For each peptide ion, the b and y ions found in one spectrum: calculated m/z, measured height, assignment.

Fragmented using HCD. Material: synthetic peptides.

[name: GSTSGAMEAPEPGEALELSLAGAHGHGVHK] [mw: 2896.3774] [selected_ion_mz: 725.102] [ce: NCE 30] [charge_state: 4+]
picco 147.113 int. 500 (y1)
picco 284.172 int. 900 (y2)
picco 440.262 int. 300 (y4)
picco 450.233 int. 400 (y9²⁺)
picco 461.199 int. 300 (b6)
picco 485.752 int. 500 (y10²⁺)
picco 542.294 int. 400 (y11²⁺)
picco 585.810 int. 1801 (y12²⁺)
picco 627.331 int. 8101 (y19³⁺)
picco 634.342 int. 400 (y6)
picco 642.352 int. 2200 (y13²⁺)
picco 670.345 int. 300 (y20³⁺)
picco 702.696 int. 1400 (y21³⁺)
picco 706.873 int. 2900 (y14²⁺)
picco 721.282 int. 1000 (b8)
picco 726.375 int. 1000 (y22³⁺)
picco 763.415 int. 2500 (y15²⁺)
picco 771.401 int. 400 (y7)
picco 792.319 int. 1300 (b9)
picco 798.934 int. 2300 (y16²⁺)
picco 842.438 int. 400 (y8)
picco 863.455 int. 1100 (y17²⁺)
picco 884.766 int. 800 (y27³⁺)
picco 891.966 int. 2000 (y18²⁺)
picco 899.459 int. 1100 (y9)
picco 940.492 int. 10000 (y19²⁺)
picco 970.497 int. 1000 (y10)
picco 1018.415 int. 1300 (b11)
picco 1053.540 int. 2400 (y21²⁺)

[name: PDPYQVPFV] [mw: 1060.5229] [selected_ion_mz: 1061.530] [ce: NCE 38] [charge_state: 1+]
picco 213.087 int. 10000 (b2)
picco 265.155 int. 1600 (y2)
picco 310.140 int. 4700 (b3)
picco 362.207 int. 2500 (y3)
picco 461.276 int. 500 (y4)
picco 473.203 int. 4099 (b4)
picco 601.262 int. 3701 (b5)
picco 700.330 int. 300 (b6)

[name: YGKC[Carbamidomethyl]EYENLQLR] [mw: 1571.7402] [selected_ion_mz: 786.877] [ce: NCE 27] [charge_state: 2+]
picco 175.119 int. 1200 (y1)
picco 221.092 int. 200 (b2)
picco 288.203 int. 900 (y2)
picco 349.187 int. 2000 (b3)
picco 416.262 int. 1200 (y3)
picco 509.218 int. 2600 (b4)
picco 529.346 int. 900 (y4)
picco 612.788 int. 400 (y9²⁺)
picco 638.260 int. 1899 (b5)
picco 643.389 int. 2100 (y5)
picco 676.835 int. 7202 (y10²⁺)
picco 705.346 int. 4700 (y11²⁺)
picco 772.431 int. 3000 (y6)
picco 801.324 int. 1200 (b6)
picco 930.366 int. 800 (b7)
picco 935.495 int. 5000 (y7)
picco 1044.409 int. 300 (b8)
picco 1064.537 int. 4800 (y8)
picco 1157.493 int. 600 (b9)
picco 1224.568 int. 10000 (y9)
picco 1285.552 int. 400 (b10)
picco 1352.663 int. 100 (y10)
picco 1398.636 int. 400 (b11)

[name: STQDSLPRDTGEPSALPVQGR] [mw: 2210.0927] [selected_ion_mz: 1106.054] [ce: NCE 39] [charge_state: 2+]
picco 175.119 int. 3730 (y1)
picco 189.087 int. 597 (b2)
picco 232.140 int. 1343 (y2)
picco 317.146 int. 298 (b3)
picco 360.199 int. 1045 (y3)
picco 432.173 int. 1194 (b4)
picco 459.267 int. 597 (y4)
picco 519.205 int. 1194 (b5)
picco 556.320 int. 6118 (y5)
picco 669.404 int. 1343 (y6)
picco 740.441 int. 746 (y7)
picco 790.413 int. 2388 (y15²⁺)
picco 827.473 int. 448 (y8)
picco 846.955 int. 746 (y16²⁺)
picco 885.442 int. 746 (b8)
picco 890.471 int. 7759 (y17²⁺)
picco 924.526 int. 10000 (y9)
picco 947.984 int. 448 (y18²⁺)
picco 1000.469 int. 1642 (b9)
picco 1053.569 int. 298 (y10)
picco 1101.517 int. 298 (b10)
picco 1110.590 int. 1791 (y11)
picco 1158.539 int. 448 (b11)
picco 1211.638 int. 3135 (y12)
picco 1287.581 int. 2986 (b12)
picco 1326.665 int. 1493 (y13)
picco 1542.703 int. 895 (b15)
picco 1655.787 int. 1045 (b16)

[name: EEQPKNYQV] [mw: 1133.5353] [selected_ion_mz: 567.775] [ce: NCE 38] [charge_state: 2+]
picco 118.086 int. 6362 (y1)
picco 246.145 int. 2546 (y2)
picco 259.092 int. 4546 (b2)
picco 387.151 int. 2181 (b3)
picco 409.208 int. 364 (y3)
picco 445.206 int. 364 (b7²⁺)
picco 503.254 int. 10000 (y8²⁺)
picco 523.251 int. 364 (y4)
picco 612.299 int. 545 (b5)
picco 651.346 int. 1637 (y5)
picco 726.342 int. 2727 (b6)
picco 748.399 int. 6909 (y6)
picco 889.405 int. 2363 (b7)

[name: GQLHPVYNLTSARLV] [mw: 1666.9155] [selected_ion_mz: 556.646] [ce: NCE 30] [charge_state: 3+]
picco 118.086 int. 300 (y1)
picco 186.087 int. 1000 (b2)
picco 231.170 int. 100 (y2)
picco 273.174 int. 300 (y5²⁺)
picco 299.171 int. 200 (b3)
picco 323.698 int. 600 (y6²⁺)
picco 387.271 int. 400 (y3)
picco 398.211 int. 200 (b7²⁺)
picco 436.230 int. 1801 (b4)
picco 455.233 int. 1400 (b8²⁺)
picco 458.309 int. 2300 (y4)
picco 511.775 int. 600 (b9²⁺)
picco 533.283 int. 200 (b5)
picco 545.341 int. 10000 (y5)
picco 562.298 int. 400 (b10²⁺)
picco 632.352 int. 1400 (b6)
picco 646.388 int. 9302 (y6)
picco 719.383 int. 100 (b13²⁺)
picco 759.472 int. 1000 (y7)
picco 795.415 int. 1300 (b7)
picco 873.515 int. 300 (y8)
picco 909.458 int. 3999 (b8)
picco 1022.542 int. 900 (b9)

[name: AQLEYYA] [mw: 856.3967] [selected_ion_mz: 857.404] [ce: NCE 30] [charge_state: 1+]
picco 200.103 int. 10000 (b2)
picco 253.118 int. 1400 (y2)
picco 313.187 int. 5000 (b3)
picco 416.182 int. 400 (y3)
picco 442.230 int. 2600 (b4)
picco 605.293 int. 800 (b5)

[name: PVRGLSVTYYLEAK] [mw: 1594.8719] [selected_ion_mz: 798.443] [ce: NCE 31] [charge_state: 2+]
picco 147.113 int. 6201 (y1)
picco 197.128 int. 500 (b2)
picco 218.150 int. 10000 (y2)
picco 347.193 int. 3000 (y3)
picco 353.230 int. 1200 (b3)
picco 405.745 int. 1300 (b8²⁺)
picco 460.277 int. 2800 (y4)
picco 487.277 int. 4800 (b9²⁺)
picco 523.335 int. 900 (b5)
picco 568.809 int. 4199 (b10²⁺)
picco 623.340 int. 2000 (y5)
picco 625.351 int. 2300 (b11²⁺)
picco 689.872 int. 2300 (b12²⁺)
picco 700.383 int. 400 (y12²⁺)
picco 709.436 int. 1300 (b7)
picco 725.390 int. 400 (b13²⁺)
picco 786.403 int. 600 (y6)
picco 810.483 int. 2700 (b8)
picco 887.451 int. 500 (y7)
picco 973.547 int. 6699 (b9)
picco 1073.551 int. 500 (y9)
picco 1136.610 int. 6699 (b10)
picco 1243.657 int. 500 (y11)
picco 1249.694 int. 3501 (b11)
picco 1378.737 int. 6899 (b12)
picco 1449.774 int. 2000 (b13)

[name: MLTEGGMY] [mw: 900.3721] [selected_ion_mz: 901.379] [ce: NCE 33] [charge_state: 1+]
picco 182.081 int. 2600 (y1)
picco 245.132 int. 10000 (b2)
picco 313.122 int. 4399 (y2)
picco 346.180 int. 5698 (b3)
picco 370.143 int. 700 (y3)
picco 427.165 int. 1200 (y4)
picco 475.222 int. 1200 (b4)
picco 532.244 int. 600 (b5)
picco 556.207 int. 1000 (y5)
picco 589.265 int. 2300 (b6)
picco 657.255 int. 1300 (y6)
picco 720.305 int. 700 (b7)